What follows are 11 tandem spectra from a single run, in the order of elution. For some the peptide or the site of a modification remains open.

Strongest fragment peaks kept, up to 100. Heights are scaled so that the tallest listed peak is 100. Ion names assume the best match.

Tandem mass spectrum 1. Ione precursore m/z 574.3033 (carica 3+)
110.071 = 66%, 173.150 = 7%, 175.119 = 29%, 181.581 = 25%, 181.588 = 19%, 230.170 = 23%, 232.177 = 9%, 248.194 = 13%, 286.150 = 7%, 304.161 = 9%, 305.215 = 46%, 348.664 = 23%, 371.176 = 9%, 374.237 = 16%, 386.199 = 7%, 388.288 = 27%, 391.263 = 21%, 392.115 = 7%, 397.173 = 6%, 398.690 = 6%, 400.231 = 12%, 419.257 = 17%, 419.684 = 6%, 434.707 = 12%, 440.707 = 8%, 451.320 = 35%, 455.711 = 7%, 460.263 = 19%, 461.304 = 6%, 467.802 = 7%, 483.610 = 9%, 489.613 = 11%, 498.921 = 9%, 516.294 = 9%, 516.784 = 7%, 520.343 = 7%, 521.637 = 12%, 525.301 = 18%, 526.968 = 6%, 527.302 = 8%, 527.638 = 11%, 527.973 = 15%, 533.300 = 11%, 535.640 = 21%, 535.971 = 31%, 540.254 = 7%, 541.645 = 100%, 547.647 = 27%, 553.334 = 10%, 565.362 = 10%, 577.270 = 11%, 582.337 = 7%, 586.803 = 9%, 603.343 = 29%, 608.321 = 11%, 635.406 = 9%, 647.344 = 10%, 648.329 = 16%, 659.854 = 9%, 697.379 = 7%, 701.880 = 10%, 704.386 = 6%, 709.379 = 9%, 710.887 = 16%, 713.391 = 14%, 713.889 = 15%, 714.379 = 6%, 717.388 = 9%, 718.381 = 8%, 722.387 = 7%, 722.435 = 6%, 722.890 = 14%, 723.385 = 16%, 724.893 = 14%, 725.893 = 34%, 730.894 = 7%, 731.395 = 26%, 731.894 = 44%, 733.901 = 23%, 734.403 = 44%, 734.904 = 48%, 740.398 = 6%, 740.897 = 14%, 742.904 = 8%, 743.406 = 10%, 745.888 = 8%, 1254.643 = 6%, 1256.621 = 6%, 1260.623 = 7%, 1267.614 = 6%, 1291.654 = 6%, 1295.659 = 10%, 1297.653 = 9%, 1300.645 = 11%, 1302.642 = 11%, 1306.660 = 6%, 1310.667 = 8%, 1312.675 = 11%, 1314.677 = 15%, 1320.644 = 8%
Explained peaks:
175.12: y1 +R
304.16: y2 +E
460.26: y3 +R
1302.64: y7
419.26: b1 +(tmtpro)-N
516.78: b3^2+ +K(tmtpro)T(ph)
709.38: b6^2+ +NDR
286.15: y2-H2O
467.80: b3-H3PO4^2+
582.34: b5-H3PO4^2+
391.26: a1
541.65: prec-H3PO4^3+
305.22: tag ion
Top candidate: (tmtpro)-NK(tmtpro)T(ph)NDRER - very low

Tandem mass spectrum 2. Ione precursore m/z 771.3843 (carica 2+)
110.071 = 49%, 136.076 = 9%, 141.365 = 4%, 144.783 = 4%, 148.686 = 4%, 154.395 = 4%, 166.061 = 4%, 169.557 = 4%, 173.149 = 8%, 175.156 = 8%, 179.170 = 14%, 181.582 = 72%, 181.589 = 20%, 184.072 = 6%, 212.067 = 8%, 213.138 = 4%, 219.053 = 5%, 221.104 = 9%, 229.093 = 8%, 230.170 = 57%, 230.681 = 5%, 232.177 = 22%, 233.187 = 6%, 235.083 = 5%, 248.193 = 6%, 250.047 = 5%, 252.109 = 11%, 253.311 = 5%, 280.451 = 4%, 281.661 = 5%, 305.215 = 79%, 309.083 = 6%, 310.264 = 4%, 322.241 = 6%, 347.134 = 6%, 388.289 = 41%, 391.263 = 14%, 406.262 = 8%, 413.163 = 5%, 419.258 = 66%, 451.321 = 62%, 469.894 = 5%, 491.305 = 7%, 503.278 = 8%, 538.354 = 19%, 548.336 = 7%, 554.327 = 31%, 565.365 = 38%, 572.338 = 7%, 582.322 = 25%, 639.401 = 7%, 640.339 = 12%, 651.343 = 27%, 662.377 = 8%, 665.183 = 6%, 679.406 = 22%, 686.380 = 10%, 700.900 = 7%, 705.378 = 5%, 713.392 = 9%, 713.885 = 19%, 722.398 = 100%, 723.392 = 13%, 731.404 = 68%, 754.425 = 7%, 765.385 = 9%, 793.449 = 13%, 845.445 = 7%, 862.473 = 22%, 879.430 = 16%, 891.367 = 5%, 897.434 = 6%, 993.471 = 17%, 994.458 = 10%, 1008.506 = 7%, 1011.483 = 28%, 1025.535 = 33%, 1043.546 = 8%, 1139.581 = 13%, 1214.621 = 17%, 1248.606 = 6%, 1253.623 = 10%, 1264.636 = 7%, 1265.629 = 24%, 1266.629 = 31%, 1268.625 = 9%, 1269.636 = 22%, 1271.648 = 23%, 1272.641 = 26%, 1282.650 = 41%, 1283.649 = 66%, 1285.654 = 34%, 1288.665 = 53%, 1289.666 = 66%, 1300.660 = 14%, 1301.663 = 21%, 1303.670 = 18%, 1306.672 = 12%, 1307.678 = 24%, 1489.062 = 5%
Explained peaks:
451.32: y1 +K(tmtpro)
565.37: y2 +N
679.41: y3 +N
793.45: y4 +N
419.26: b1 +(tmtpro)-N
582.32: b2 +Y
548.34: y2-NH3
662.38: y3-NH3
862.47: y5-H3PO4
1025.54: y6-H3PO4
651.34: b3-H3PO4
765.39: b4-H3PO4
879.43: b5-H3PO4
993.47: b6-H3PO4
391.26: a1
554.33: a2
722.40: prec-H3PO4^2+
136.08: immonium Y
305.22: tag ion
Top candidate: (tmtpro)-NYS(ph)NNNK(tmtpro) - fairly high
Formula: C50[13C]14H103N14[15N]4O23P | Mass error: +0.5 ppm | Taxon: Plasmodium falciparum

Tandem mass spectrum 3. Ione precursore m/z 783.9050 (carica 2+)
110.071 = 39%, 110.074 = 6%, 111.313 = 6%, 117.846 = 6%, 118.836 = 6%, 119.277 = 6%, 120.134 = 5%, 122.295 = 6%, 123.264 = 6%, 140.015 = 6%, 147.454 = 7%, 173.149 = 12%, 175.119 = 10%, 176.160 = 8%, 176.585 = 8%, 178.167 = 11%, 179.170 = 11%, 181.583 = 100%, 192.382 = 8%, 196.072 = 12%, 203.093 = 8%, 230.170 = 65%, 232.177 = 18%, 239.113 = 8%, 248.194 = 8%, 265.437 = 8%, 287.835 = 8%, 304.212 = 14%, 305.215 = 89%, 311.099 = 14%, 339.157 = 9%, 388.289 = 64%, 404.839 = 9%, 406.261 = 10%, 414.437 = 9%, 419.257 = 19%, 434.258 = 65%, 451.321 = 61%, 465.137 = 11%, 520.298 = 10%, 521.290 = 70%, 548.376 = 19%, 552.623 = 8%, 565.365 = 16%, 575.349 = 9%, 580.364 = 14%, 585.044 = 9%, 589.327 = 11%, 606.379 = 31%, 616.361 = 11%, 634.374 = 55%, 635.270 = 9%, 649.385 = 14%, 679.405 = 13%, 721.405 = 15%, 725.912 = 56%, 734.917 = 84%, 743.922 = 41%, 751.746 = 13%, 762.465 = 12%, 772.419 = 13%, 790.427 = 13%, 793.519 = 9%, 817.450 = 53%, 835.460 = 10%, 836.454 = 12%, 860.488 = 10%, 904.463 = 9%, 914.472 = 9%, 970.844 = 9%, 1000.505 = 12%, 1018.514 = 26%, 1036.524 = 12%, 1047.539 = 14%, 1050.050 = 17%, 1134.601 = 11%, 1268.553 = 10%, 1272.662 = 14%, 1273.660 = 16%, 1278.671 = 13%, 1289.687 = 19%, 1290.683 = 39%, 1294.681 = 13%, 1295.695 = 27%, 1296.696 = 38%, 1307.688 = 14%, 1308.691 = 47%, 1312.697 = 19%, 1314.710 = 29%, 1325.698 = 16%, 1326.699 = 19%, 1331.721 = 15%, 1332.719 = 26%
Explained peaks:
451.32: y1 +K(tmtpro)
565.37: y2 +N
679.41: y3 +N
434.26: b1 +(tmtpro)-E
521.29: b2 +S
634.37: b3 +I
721.41: b4 +S
835.46: y5-H3PO4
616.36: b3-H2O
790.43: b5-H3PO4
904.46: b6-H3PO4
1018.51: b7-H3PO4
406.26: a1
606.38: a3
734.92: prec-H3PO4^2+
305.22: tag ion
Top candidate: (tmtpro)-ESISS(ph)NNK(tmtpro) - fairly high
Formula: C50[13C]14H110N13[15N]4O25P | Mass error: +0.4 ppm | Taxon: Plasmodium falciparum

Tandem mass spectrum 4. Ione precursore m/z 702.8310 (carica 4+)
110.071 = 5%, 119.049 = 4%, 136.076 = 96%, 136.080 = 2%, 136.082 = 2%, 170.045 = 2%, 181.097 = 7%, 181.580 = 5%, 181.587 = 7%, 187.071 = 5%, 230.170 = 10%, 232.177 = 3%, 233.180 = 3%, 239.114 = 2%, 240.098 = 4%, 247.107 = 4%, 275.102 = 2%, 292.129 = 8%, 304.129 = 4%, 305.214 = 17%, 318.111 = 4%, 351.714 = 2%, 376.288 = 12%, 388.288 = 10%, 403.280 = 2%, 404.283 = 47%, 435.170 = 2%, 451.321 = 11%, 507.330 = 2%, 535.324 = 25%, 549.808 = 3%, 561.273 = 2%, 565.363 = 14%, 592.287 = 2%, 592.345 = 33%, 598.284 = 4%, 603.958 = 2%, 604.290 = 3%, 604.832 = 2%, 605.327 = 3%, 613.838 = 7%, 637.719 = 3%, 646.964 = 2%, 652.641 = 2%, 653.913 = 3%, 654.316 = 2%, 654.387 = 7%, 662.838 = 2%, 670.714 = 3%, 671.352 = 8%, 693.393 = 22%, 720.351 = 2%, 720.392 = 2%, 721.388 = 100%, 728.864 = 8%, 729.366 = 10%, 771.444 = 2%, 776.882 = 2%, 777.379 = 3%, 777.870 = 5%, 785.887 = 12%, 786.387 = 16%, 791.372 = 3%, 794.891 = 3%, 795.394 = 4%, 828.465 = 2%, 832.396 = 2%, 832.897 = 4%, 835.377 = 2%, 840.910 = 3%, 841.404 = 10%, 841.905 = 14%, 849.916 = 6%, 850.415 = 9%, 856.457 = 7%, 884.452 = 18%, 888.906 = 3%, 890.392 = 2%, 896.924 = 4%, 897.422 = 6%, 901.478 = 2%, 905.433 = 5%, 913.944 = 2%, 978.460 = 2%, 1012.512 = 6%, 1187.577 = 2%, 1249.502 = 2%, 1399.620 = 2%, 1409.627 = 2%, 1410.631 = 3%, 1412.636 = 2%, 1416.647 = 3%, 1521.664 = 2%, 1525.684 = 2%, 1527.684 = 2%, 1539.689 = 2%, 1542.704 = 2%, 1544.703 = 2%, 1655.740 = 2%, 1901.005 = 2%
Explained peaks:
451.32: y1 +K(tmtpro)
565.36: y2 +N
351.71: y3^2+ +H
404.28: b1 +(tmtpro)-V
535.32: b2 +M
592.35: b3 +G
721.39: b4 +E
884.45: b5 +Y
1012.51: b6 +Q
771.44: y4-H3PO4
828.47: y5-H3PO4
549.81: y7-H3PO4^2+
613.84: y8-H3PO4^2+
654.32: y8-NH3^2+
671.35: y9-H3PO4^2+
728.86: y10-H3PO4^2+
785.89: y11-H3PO4^2+
849.92: y12-H3PO4^2+
890.39: y12-NH3^2+
913.94: y13-H3PO4^2+
376.29: a1
507.33: a2
693.39: a4
856.46: a5
187.07: internal GE
292.13: internal YQ
318.11: internal MGE
110.07: immonium H
136.08: immonium Y
305.21: tag ion
729.37: y10-H3PO4^2+ M+1
786.39: y11-H3PO4^2+ M+1
850.42: y12-H3PO4^2+ M+1
Top candidate: (tmtpro)-VMGEYQQNDDQNRGS(ph)HNK(tmtpro) - high
Formula: C100[13C]14H181N32[15N]4O42PS | Mass error: +0.2 ppm | Taxon: Plasmodium falciparum

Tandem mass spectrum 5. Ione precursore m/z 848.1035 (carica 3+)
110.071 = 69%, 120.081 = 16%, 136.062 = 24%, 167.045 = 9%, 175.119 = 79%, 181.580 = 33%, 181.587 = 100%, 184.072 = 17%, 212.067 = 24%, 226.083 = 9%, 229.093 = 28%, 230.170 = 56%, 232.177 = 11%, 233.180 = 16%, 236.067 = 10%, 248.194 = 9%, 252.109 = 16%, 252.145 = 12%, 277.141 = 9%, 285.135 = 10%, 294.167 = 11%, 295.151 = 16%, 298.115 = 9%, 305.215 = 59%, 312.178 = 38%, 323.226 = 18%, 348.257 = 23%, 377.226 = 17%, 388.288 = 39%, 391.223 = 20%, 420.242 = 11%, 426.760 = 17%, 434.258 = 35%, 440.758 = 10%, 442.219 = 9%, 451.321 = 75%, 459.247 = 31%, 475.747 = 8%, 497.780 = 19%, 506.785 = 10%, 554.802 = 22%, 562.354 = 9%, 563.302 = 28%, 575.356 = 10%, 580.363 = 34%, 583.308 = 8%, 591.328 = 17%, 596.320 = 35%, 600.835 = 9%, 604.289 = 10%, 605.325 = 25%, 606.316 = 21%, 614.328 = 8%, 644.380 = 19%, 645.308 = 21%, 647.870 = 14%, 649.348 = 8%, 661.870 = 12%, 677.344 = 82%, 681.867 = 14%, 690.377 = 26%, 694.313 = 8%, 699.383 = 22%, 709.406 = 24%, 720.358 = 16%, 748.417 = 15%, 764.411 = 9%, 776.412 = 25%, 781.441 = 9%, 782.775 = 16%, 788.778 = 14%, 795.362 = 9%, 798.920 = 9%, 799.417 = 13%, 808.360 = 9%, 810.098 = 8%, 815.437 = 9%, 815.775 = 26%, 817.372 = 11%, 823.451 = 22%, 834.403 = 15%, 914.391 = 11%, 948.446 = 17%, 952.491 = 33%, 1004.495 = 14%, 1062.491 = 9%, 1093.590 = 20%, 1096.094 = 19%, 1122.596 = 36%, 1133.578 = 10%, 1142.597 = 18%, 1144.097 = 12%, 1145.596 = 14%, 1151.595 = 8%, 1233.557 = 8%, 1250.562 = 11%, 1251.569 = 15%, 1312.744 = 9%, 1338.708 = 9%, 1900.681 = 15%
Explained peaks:
451.32: y1 +K(tmtpro)
580.36: y2 +E
709.41: y3 +E
823.45: y4 +N
952.49: y5 +E
1122.60: y7 +GI
575.36: b2 +(tmtpro)-RN
562.35: y2-H2O
644.38: b3-H3PO4
781.44: b4-H3PO4
391.22: b4-H3PO4^2+
440.76: b5-H3PO4^2+
497.78: b6-H3PO4^2+
554.80: b7-H3PO4^2+
605.33: b8-H3PO4^2+
645.31: b8-H2O^2+
661.87: b9-H3PO4^2+
690.38: b10-H3PO4^2+
815.44: prec-H3PO4^3+
110.07: immonium H
305.22: tag ion
815.78: prec-H3PO4^3+ M+1
Top candidate: (tmtpro)-RNS(ph)HVNNTIGIENEEK(tmtpro) - high
Formula: C91[13C]14H175N28[15N]4O38P | Mass error: +2.1 ppm | Taxon: Plasmodium falciparum

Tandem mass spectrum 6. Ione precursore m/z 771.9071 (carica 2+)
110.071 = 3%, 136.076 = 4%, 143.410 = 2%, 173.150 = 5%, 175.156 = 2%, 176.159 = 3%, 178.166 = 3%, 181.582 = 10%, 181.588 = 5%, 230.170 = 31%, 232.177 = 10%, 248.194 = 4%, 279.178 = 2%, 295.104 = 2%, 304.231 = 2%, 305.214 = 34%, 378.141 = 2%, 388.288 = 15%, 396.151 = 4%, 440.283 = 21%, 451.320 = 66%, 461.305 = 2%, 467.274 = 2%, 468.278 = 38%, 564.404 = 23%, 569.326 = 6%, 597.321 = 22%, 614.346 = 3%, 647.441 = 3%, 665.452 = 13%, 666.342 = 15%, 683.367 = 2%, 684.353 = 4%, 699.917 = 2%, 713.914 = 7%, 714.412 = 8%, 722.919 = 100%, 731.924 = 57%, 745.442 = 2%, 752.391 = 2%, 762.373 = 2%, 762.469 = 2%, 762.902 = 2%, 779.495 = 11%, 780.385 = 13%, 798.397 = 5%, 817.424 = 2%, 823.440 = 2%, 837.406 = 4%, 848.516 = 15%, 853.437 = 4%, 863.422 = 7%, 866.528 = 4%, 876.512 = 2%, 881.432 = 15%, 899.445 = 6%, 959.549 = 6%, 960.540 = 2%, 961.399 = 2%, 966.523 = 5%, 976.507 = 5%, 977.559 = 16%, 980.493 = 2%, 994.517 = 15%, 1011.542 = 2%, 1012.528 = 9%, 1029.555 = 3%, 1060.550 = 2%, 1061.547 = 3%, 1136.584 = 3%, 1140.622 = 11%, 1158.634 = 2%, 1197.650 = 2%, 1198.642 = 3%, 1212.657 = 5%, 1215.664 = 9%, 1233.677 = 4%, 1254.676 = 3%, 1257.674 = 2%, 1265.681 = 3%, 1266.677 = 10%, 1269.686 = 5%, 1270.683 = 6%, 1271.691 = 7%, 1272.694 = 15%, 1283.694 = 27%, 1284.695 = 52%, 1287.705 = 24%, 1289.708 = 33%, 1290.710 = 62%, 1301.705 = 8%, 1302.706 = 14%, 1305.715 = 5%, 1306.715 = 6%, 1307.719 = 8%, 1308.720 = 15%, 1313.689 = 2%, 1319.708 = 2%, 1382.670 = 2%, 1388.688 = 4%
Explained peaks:
451.32: y1 +K(tmtpro)
564.40: y2 +L
665.45: y3 +T
779.50: y4 +N
468.28: b1 +(tmtpro)-Y
597.32: b2 +E
647.44: y3-H2O
762.47: y4-NH3
848.52: y5-H3PO4
977.56: y6-H3PO4
666.34: b3-H3PO4
780.39: b4-H3PO4
881.43: b5-H3PO4
961.40: b5-H2O
994.52: b6-H3PO4
440.28: a1
569.33: a2
722.92: prec-H3PO4^2+
762.90: prec-H2O^2+
136.08: immonium Y
305.21: tag ion
Top candidate: (tmtpro)-YES(ph)NTLK(tmtpro) - high
Formula: C53[13C]14H110N11[15N]4O23P | Mass error: +0.6 ppm | Taxon: Plasmodium falciparum

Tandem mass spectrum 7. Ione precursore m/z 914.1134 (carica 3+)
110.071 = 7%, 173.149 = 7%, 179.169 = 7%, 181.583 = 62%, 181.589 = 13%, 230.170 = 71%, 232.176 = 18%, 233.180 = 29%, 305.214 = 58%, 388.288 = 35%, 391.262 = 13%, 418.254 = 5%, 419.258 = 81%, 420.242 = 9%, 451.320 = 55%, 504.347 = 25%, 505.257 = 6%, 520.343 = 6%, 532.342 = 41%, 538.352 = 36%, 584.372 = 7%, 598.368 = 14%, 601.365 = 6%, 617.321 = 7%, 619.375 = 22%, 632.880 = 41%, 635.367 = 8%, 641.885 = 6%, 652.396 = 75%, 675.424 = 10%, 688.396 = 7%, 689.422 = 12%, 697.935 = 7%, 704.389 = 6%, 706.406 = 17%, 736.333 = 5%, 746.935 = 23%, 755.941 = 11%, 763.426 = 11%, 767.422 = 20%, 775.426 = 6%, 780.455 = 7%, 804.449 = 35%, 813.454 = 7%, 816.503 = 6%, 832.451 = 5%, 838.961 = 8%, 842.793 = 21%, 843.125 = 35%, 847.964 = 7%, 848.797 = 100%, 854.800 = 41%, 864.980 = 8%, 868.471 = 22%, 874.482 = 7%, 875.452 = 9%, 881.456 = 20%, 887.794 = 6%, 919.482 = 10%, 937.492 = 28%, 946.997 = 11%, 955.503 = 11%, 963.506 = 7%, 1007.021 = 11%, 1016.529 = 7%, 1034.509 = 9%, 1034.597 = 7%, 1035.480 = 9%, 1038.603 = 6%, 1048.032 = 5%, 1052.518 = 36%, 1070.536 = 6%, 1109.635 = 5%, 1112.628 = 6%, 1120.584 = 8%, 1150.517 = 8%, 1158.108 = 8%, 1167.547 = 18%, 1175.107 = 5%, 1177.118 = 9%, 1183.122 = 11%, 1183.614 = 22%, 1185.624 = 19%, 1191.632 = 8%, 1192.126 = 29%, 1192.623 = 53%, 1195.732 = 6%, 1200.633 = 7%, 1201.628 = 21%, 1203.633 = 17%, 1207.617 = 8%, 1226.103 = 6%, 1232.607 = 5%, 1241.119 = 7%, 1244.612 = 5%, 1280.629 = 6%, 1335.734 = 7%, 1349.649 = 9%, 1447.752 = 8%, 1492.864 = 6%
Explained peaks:
451.32: y1 +K(tmtpro)
538.35: y2 +S
652.40: y3 +N
767.42: y4 +D
868.47: y5 +T
419.26: b1 +(tmtpro)-N
532.34: b2 +I
619.38: b3 +S
706.41: b4 +S
763.43: b5 +G
1195.73: b6 +K(tmtpro)
598.37: b6^2+
520.34: y2-H2O
635.37: y3-NH3
937.49: y6-H3PO4
1052.52: y7-H3PO4
1167.55: y8-H3PO4
1280.63: y9-H3PO4
601.37: b3-H2O
688.40: b4-H2O
632.88: b7-H3PO4^2+
689.42: b8-H3PO4^2+
1492.86: b9-H3PO4
746.94: b9-H3PO4^2+
804.45: b10-H3PO4^2+
391.26: a1
504.35: a2
881.46: prec-H3PO4^3+
305.21: tag ion
Top candidate: (tmtpro)-NISSGK(tmtpro)S(ph)IDDS(ph)TDNSK(tmtpro) - fairly high
Formula: C89[13C]21H187N23[15N]6O46P2 | Mass error: -0.1 ppm | Taxon: Plasmodium falciparum

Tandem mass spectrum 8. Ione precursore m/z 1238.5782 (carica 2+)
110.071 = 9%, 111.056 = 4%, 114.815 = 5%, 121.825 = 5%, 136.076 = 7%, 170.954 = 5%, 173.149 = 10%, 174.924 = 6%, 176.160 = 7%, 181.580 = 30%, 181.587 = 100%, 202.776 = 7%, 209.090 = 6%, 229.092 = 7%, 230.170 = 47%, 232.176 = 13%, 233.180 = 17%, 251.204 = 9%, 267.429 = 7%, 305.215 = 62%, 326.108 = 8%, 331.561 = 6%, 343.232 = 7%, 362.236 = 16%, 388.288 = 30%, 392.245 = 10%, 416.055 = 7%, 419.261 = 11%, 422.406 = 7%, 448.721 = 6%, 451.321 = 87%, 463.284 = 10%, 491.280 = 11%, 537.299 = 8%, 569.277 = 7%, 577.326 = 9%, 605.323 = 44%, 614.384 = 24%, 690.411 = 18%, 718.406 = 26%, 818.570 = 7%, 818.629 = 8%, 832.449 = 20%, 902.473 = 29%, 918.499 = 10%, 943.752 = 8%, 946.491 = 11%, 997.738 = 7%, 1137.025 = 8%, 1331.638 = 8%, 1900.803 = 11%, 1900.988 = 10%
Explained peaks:
451.32: y1 +K(tmtpro)
614.38: y2 +Y
902.47: y4 +C(cam)Q
362.24: b1 +(tmtpro)-G
491.28: b2 +E
605.32: b3 +N
718.41: b4 +I
832.45: b5 +N
946.49: b6 +N
463.28: a2
577.33: a3
690.41: a4
918.50: a6
136.08: immonium Y
305.22: tag ion
Top candidate: (tmtpro)-GENINNM(ox)S(ph)NSLC(cam)QYK(tmtpro) - low; (tmtpro)-GENINNM(ox)SNS(ph)LC(cam)QYK(tmtpro) - low
Taxon: Plasmodium falciparum

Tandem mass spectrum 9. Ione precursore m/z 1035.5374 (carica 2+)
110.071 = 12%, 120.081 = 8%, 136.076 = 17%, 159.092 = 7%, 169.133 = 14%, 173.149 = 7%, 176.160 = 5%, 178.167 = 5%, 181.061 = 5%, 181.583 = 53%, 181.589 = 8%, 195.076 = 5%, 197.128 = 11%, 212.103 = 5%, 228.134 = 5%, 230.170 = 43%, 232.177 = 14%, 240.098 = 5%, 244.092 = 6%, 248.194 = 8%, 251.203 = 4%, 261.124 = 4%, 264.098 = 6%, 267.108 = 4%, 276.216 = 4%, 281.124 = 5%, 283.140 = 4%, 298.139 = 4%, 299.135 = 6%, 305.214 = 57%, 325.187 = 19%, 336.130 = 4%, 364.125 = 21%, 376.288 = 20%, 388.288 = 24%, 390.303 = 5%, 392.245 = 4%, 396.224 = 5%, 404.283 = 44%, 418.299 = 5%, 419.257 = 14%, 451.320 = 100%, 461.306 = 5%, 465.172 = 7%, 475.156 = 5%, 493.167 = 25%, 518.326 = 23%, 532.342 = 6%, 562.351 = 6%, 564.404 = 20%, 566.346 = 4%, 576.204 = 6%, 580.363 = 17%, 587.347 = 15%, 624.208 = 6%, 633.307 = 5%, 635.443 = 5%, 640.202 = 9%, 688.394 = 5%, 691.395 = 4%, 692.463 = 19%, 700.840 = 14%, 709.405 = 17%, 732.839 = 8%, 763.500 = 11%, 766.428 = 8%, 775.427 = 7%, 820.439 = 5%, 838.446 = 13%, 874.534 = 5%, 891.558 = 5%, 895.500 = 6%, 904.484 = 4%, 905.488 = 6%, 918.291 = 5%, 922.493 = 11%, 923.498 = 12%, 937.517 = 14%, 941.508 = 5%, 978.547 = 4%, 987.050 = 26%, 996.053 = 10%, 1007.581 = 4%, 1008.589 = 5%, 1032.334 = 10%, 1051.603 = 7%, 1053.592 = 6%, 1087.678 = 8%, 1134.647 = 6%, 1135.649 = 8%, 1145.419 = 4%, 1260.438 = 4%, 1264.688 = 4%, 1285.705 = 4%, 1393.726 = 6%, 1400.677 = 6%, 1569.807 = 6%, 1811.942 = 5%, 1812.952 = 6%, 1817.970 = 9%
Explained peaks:
451.32: y1 +K(tmtpro)
580.36: y2 +E
709.41: y3 +E
838.45: y4 +E
937.52: y5 +V
404.28: b1 +(tmtpro)-V
518.33: b2 +N
562.35: y2-H2O
691.40: y3-H2O
820.44: y4-H2O
587.35: b3-H3PO4
688.39: b4-H3PO4
775.43: b5-H3PO4
922.49: b6-H3PO4
1134.65: b8-H3PO4
376.29: a1
120.08: immonium F
305.21: tag ion
923.50: b6-H3PO4 M+1
1135.65: b8-H3PO4 M+1
Top candidate: (tmtpro)-VNS(ph)TSFIVEEEK(tmtpro) - medium; (tmtpro)-VNSTS(ph)FIVEEEK(tmtpro) - very low; (tmtpro)-VNST(ph)SFIVEEEK(tmtpro) - very low
Taxon: Plasmodium falciparum

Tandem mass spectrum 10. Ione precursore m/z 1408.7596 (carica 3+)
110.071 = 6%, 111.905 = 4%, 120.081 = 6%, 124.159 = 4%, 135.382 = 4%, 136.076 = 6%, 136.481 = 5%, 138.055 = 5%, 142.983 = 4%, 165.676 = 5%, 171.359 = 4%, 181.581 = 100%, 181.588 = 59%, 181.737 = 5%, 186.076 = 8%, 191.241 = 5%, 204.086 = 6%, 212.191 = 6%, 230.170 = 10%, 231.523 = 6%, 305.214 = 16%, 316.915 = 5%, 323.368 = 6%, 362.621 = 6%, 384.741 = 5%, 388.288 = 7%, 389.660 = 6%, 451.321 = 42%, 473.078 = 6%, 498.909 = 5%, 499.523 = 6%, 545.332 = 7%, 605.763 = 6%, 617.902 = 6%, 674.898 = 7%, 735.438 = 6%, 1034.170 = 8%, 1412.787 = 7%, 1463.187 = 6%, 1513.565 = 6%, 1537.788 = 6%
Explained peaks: none
Top candidate: unknown

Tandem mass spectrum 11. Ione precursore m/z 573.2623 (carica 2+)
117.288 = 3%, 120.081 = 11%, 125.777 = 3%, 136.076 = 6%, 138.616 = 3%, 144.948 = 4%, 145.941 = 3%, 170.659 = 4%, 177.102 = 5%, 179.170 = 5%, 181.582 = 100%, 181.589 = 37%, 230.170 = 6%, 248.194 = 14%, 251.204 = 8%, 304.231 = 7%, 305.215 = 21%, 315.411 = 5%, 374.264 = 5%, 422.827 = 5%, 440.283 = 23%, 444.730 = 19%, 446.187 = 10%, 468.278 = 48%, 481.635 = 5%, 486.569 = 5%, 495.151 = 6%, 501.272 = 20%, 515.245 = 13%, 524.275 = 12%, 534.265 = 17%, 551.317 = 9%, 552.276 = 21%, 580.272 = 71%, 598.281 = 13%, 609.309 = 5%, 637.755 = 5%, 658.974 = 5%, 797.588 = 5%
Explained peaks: none
Top candidate: not identified

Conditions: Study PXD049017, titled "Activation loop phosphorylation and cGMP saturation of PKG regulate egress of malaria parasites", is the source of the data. Sampled organism(s): Plasmodium falciparum 3D7. The study examines how stimulation loop phosphorylation (T695) and cGMP binding regulate the Plasmodium falciparum cGMP-dependent protein kinase PKG during egress. Schizonts from a PKG-GFP control line and rapamycin-treated T695A and T695E mutant lines were synchronised with compound 2, released for 15 minutes, and profiled by TMTpro 18-plex phosphoproteomics. All conditions are mixed in each run. Recorded for this sample: strain: 3D7; material: schizonts; treatment: compound 2 for 2 h then washout for 15 min; extract: phosphopeptides (SMOAC TiO2 and Fe-NTA), high pH reversed-phase fraction; tmt mix: PKG-GFP control, pkg T695A and pkg T695E lines (rapamycin treated), 3 biological x 2 technical replicates; fraction: 4. Enzymatic digestion was performed using trypsin. Peptides were fragmented with HCD and the spectra were recorded on Orbitrap Eclipse.